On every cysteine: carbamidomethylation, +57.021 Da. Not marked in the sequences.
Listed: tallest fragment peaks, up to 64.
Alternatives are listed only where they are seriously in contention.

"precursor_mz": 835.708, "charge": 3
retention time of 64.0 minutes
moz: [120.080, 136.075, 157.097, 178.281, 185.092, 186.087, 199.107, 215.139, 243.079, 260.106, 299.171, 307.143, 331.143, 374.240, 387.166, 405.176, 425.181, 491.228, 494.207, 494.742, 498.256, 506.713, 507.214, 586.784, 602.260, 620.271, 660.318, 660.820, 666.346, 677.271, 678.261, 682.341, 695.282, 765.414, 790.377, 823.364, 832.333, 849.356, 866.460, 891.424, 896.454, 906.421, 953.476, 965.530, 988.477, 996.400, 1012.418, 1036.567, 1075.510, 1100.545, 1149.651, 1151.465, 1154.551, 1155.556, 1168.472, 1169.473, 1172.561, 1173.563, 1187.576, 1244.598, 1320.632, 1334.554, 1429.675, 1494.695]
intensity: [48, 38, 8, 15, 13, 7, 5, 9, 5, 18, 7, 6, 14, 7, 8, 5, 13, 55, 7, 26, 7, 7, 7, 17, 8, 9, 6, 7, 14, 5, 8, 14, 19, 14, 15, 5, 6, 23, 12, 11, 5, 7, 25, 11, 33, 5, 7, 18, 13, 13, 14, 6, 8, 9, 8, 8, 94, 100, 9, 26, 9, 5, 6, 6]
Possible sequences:
1. MQAYSNPGYSSFPSPTGLEPSCK (0.99)
Mods: only the fixed ones
Molecular formula: C109H161N27O37S2
Calculated mass: 2504.0988 Da
Explained intensity: 69%
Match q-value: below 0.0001
Protein match: E3 ubiquitin-protein ligase rififylin (RFFL, Q8WZ73)
Taxon: Homo sapiens
Precursor neutral mass: 2504.102 Da
Marked peaks: 307.143 y2, 491.228 y4, 620.271 y5, 790.377 y7, 891.424 y8, 988.477 y9, 494.742 y9^2, 1075.510 y10, 1172.561 y11, 586.784 y11^2, 660.318 y12^2, 260.106 b2, 331.143 b3, 494.207 b4, 695.282 b6, 849.356 b8, 1012.418 b9, 602.260 y5-H2O, 1154.551 y11-H2O, 243.079 b2-NH3, 677.271 b6-H2O, 678.261 b6-NH3, 832.333 b8-NH3, 1168.472 b11-H2O, 157.097 internal PS-CO, 185.092 internal PS, 199.107 internal PT, 405.176 internal PGYS, 498.256 internal PTGLE, 120.080 imm. F, 136.075 imm. Y, 660.820 y12^2 13C, 1155.556 y11-H2O 13C, 1169.473 b11-H2O 13C, 1173.563 y11 13C

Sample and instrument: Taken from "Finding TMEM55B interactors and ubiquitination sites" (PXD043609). This one is from Homo sapiens. The proteins underwent trypsin digestion. Instrument: Orbitrap Fusion Lumos (fragmentation by HCD).